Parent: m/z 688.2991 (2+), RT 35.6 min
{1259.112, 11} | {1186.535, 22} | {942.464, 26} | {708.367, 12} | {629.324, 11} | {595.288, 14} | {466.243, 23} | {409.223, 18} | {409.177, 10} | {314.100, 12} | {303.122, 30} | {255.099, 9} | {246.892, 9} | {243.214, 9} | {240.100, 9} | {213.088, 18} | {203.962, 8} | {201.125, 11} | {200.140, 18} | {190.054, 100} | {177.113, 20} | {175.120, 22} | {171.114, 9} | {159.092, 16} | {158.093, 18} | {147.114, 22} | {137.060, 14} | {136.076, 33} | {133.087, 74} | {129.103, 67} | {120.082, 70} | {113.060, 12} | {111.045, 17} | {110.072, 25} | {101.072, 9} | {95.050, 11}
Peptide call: [+42.0106]-M[+15.9949]EDSFLESFGR
Match confidence: 0.99
Modifications: acetylation on the N-terminus and oxidation on M1 | Chemical formula: C59H86N14O22S | Precursor error: +5.4 ppm | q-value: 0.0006 | Protein match: NEDD4-binding protein 2-like 1 (N4bp2l1, Q3V2Q8) | Location: 1-11 | Taxon: Mus musculus | Precursor neutral mass: 1374.584 Da
Interpreted peaks: y1 = 175.120 | y4 = 466.243 | y5 = 595.288 | y6 = 708.367 | y8 = 942.464 | y10 = 1186.535 | b1 = 190.054 | y1-NH3 = 158.093 | b2-CH4SO = 255.099 | immonium F = 120.082

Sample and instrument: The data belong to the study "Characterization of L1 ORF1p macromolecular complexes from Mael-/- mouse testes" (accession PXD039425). Biological source: Mus musculus. Conditions of this sample: strain: C57BL/6; material: testis extract; genotype: Mael knockout; time: 3 months of age; treatment: anti-ORF1p immunoprecipitation; rnase treatment: none. The peptides result from digestion with trypsin. The instrument was Q Exactive, and the fragmentation method was HCD.